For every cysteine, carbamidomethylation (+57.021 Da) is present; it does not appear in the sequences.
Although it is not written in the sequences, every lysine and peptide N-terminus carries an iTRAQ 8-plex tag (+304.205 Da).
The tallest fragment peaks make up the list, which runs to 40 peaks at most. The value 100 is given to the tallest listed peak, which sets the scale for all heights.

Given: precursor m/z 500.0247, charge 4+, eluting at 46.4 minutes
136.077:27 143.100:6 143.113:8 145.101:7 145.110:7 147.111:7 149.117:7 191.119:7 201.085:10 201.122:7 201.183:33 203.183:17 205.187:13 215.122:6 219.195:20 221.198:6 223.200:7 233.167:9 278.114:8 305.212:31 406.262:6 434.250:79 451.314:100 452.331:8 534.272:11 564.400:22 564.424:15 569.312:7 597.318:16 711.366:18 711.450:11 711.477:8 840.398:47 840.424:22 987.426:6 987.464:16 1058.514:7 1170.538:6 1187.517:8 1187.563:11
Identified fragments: {"451.314": "y1 +K", "564.400": "y2 +L", "711.477": "y3 +F", "434.250": "b1 +E", "597.318": "b2 +Y", "711.366": "b3 +N", "840.398": "b4 +E", "987.464": "b5 +F", "1058.514": "b6 +A", "1187.563": "b7 +E", "1170.538": "b7-NH3", "406.262": "a1", "201.085": "int. AE", "278.114": "int. YN", "136.077": "imm(Y)", "305.212": "whole tag"}
Leading candidate: EYNEFAEVFLK, 0.99
Molecular formula: C80[13C]14H141N19[15N]2O26
Calculated mass: 1996.0767 Da
Precursor error: -3.5 ppm
Matched intensity: 62%
Backbone bonds with an ion: 10 of 10
From protein: Importin N-terminal domain-containing protein (IPO7, A0ABI7Y290)
Location: 284-294
Protein's organism: Felis catus
Order not fixed by the main ion series: none

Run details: organism=Felis catus. Recorded for this sample: time: 7 days post-infection. For digestion, trypsin was used. Spectra were acquired on TripleTOF 5600.